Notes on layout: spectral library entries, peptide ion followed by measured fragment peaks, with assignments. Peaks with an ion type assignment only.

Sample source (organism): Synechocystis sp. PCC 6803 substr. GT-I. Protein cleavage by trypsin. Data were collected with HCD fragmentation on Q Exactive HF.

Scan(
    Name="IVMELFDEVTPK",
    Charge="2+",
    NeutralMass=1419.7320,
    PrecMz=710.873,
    peaks=[(104.053,14,"Imm-M"),(120.081,3,"Imm-F"),(129.102,1,"y1-H2O"),(130.086,1,"y1-NH3"),(147.113,6,"y1"),(185.165,100,"a2"),(201.124,1,"int(VT)"),(203.122,5,"int(VM-CO)"),(213.160,72,"b2"),(215.139,1,"int(EL-CO)"),(226.155,4,"y2-H2O"),(231.117,4,"int(VM)"),(233.096,14,"int(ME-CO)"),(243.134,1,"int(EL)"),(244.166,34,"y2"),(245.077,1,"int(DE)"),(261.091,32,"int(ME)"),(344.146,2,"int(DEV)"),(344.201,8,"b3"),(345.214,28,"y3"),(360.159,8,"int(VME)"),(374.175,14,"int(MEL)"),(376.186,1,"int(LFD)"),(392.146,3,"int(FDE)"),(444.281,7,"y4"),(445.193,3,"int(DEVT)"),(445.249,4,"a4"),(473.243,13,"b4"),(491.213,2,"int(FDEV)"),(505.230,3,"int(ELFD)"),(573.324,10,"y5"),(595.791,1,"y10-H2O 2+"),(688.351,18,"y6"),(817.408,3,"y7-H2O"),(835.420,47,"y7"),(930.493,1,"y8-H2O"),(948.504,39,"y8"),(1059.542,4,"y9-H2O"),(1077.546,33,"y9"),(1190.573,1,"y10-H2O"),(1208.588,68,"y10"),(1307.659,7,"y11")]
)
Reliability: 0.99

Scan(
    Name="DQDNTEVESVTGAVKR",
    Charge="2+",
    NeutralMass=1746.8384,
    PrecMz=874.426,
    peaks=[(175.119,30,"y1"),(216.098,6,"a2"),(244.093,26,"b2"),(303.213,10,"y2"),(331.125,5,"a3"),(359.120,19,"b3"),(402.282,10,"y3"),(530.341,18,"y5"),(556.200,8,"b5-H2O"),(574.211,22,"b5"),(631.388,43,"y6"),(686.232,6,"b6-NH3"),(686.863,5,"y13-NH3 2+"),(695.372,6,"y13 2+"),(703.254,9,"b6"),(730.456,9,"y7"),(744.375,5,"y14-NH3 2+"),(752.883,10,"y14 2+"),(753.386,11,"y14 2+ isotope"),(785.301,7,"b7-NH3"),(802.324,6,"b7"),(817.488,52,"y8"),(865.422,29,"prec-H2O 2+"),(865.918,44,"prec-NH3 2+"),(946.531,100,"y9"),(1045.601,59,"y10"),(1174.643,56,"y11"),(1275.696,32,"y12"),(1389.725,8,"y13"),(1487.734,6,"y14-NH3"),(1504.760,19,"y14")]
)
Reliability: 0.99

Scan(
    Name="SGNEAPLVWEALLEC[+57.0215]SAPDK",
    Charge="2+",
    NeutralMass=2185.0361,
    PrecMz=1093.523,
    peaks=[(183.149,12,"int(PL-CO)"),(211.144,23,"int(PL)"),(244.093,11,"int(NE)"),(259.104,14,"b3"),(297.120,10,"int(NEA-H2O)"),(310.213,17,"int(PLV)"),(315.130,17,"int(NEA)"),(359.193,38,"y3"),(370.135,7,"b4-H2O"),(388.147,17,"b4"),(430.231,8,"y4"),(441.173,9,"b5-H2O"),(442.157,25,"b5-NH3"),(459.183,29,"b5"),(517.265,7,"y5"),(625.336,7,"int(PLVWE)"),(669.319,11,"b7"),(677.292,20,"y6"),(696.372,11,"int(PLVWEA)"),(751.365,14,"b8-NH3"),(768.390,20,"b8"),(806.335,25,"y7"),(864.440,11,"y15 2+"),(919.419,28,"y8"),(1032.500,19,"y9"),(1103.541,30,"y10"),(1232.585,34,"y11"),(1418.664,100,"y12"),(1517.732,26,"y13"),(1630.815,9,"y14"),(1727.871,94,"y15"),(1798.916,7,"y16")]
)
Reliability: 0.99